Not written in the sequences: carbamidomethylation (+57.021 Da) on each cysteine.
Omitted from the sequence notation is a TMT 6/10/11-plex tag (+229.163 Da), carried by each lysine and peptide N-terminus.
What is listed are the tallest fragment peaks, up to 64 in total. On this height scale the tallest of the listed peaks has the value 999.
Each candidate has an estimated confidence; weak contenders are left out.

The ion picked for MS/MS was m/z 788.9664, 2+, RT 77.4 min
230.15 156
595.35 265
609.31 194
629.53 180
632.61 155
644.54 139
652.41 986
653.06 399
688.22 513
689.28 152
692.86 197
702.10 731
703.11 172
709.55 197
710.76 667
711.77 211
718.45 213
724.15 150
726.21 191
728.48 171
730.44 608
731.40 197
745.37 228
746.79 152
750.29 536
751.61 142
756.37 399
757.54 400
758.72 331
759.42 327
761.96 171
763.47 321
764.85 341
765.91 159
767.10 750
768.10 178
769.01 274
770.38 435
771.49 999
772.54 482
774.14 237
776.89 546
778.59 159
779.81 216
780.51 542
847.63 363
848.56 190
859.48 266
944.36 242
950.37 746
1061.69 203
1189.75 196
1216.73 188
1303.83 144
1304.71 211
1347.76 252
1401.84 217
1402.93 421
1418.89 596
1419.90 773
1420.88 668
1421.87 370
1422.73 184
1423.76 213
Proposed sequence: MKETLQNVR (secure)
Modified residues: only the fixed ones
Elemental formula: C62[13C]8H123N17[15N]2O19S
Explained intensity: 19%
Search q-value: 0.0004
Protein match: Spartin (SPART, Q8N0X7)
Location: 81-89
Species: Homo sapiens
Stretches of unproven order: none
Assigned peaks:
- y8++, 609.31
- y5, 629.53
- b8++, 702.10
- b2, 718.45
- y6, 730.44
- y6 13C, 731.40
- b3, 847.63
- b3 13C, 848.56
- y7, 859.48
- b5, 1061.69
- b6, 1189.75
- y8, 1216.73
- b7, 1303.83
- b8, 1402.93

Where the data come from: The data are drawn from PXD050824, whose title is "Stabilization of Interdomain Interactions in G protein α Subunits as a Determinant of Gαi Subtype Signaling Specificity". The sample is from Homo sapiens. Proximity-labeling proteomics compared the interaction partners of the closely related G protein subunits Gαi1 and Gαi2 to explain why Gαi1 engages targets such as PDZ-RhoGEF more strongly. Labeled proteins were digested on bead, multiplexed with TMT 11-plex and fractionated, so each run mixes all conditions. Proteolysis was carried out with trypsin. Recorded with CID fragmentation (instrument: Orbitrap Fusion). Fragments were measured at unit resolution, so match them within 0.5 m/z.